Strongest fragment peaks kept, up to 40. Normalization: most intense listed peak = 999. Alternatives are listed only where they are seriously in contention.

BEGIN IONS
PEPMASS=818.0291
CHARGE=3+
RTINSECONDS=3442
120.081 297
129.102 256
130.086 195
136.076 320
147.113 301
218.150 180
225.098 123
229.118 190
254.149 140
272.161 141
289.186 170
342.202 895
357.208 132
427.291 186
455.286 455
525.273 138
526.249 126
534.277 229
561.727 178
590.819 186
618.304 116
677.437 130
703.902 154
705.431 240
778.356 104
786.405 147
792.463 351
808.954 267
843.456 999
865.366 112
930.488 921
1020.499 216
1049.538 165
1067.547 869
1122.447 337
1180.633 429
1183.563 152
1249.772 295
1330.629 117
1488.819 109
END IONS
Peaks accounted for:
y5	618.304
y7 +SC(cam)	865.366
y9 +PC(cam)	1122.447
y9^2	561.727
b8	1020.499
b9 +Y	1183.563
b10 +F	1330.629
imm. F	120.081
imm. Y	136.076
First choice: TYRLEDLEYFPC(cam)SC(cam)PVC(cam)SR
Probability: 90%
Modifications: carbamidomethylation on C12, carbamidomethylation on C14 and carbamidomethylation on C17 | Chemical formula: C105H158N28O34S3 | Theoretical neutral mass: 2451.0657 Da | Precursor error: -0.1 ppm | Share of listed intensity explained: 17% | Bonds covered: 5 of 18 | Measured neutral mass: 2451.065 Da | Stretches of unproven order: T1-E8, P11-C12, S13-C14, P15-R19

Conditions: Experimental condition: organism: Metallosphaera javensis; material: whole cells; treatment: none (host monoculture). Protease for the digest: trypsin. Measured on Orbitrap Exploris 480 (HCD).